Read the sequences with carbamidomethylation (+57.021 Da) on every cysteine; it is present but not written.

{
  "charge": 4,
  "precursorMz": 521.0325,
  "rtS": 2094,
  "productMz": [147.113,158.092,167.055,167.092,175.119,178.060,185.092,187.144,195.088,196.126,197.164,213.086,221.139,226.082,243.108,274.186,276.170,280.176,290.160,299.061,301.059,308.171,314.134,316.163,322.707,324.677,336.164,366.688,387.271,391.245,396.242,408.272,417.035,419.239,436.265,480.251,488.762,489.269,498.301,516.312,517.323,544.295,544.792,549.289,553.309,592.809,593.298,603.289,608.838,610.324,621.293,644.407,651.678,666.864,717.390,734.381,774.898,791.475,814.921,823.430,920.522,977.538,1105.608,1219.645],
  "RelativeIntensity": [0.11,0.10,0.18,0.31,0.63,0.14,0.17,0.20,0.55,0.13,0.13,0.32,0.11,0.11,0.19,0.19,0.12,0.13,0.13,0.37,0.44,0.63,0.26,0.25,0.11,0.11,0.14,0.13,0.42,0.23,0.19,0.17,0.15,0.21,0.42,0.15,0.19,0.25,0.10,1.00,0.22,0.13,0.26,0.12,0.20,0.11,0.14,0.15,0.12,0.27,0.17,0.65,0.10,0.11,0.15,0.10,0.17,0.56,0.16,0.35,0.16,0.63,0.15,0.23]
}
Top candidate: KLGHPDTLNQGEFKELVR (99%)
Modifications: none; Chemical formula: C92H149N27O28; Monoisotopic mass: 2080.1065 Da; Precursor error: -2.7 ppm; Cleavages seen: 15 of 17; Species: Homo sapiens; Precursor neutral mass: 2080.101 Da; Order taken from the database: L2-H4
Peaks accounted for:
- y4, 516.312
- y5, 644.407
- int(LGH), 308.171
- y1, 175.119
- y8, 977.538
- y6, 791.475
- int(GH), 195.088
- b4, 436.265
- y3, 387.271
- y14²⁺, 823.430
- int(PD), 213.086
- int(GH-CO), 167.092
- y10²⁺, 610.324
- int(PDT), 314.134
- y9-NH3²⁺, 544.792
- y8²⁺, 489.269
- b6-NH3²⁺, 316.163
- y10, 1219.645
- b4-NH3, 419.239
- y9²⁺, 553.309
- int(NQ), 243.108
- y2, 274.186
- b9²⁺, 488.762
- y6²⁺, 396.242
- y13²⁺, 774.898
- a4, 408.272
- int(PD-CO), 185.092
- y7, 920.522
- y14-NH3²⁺, 814.921
- y9, 1105.608
- y12²⁺, 717.390
- b9-NH3²⁺, 480.251
- y9-H2O²⁺, 544.295
- b7-NH3²⁺, 366.688
- int(FK), 276.170
- y14³⁺, 549.289
- y11²⁺, 666.864
- b6²⁺, 324.677
- y5²⁺, 322.707
- y4-H2O, 498.301
- y1-NH3, 158.092
- y17³⁺, 651.678

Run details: Sample source (organism): Homo sapiens. Conditions of this sample: clinical group: rheumatoid arthritis; material: CD14+ monocytes; method: LC-MS/MS Q Exactive. Method used for fragmentation: HCD.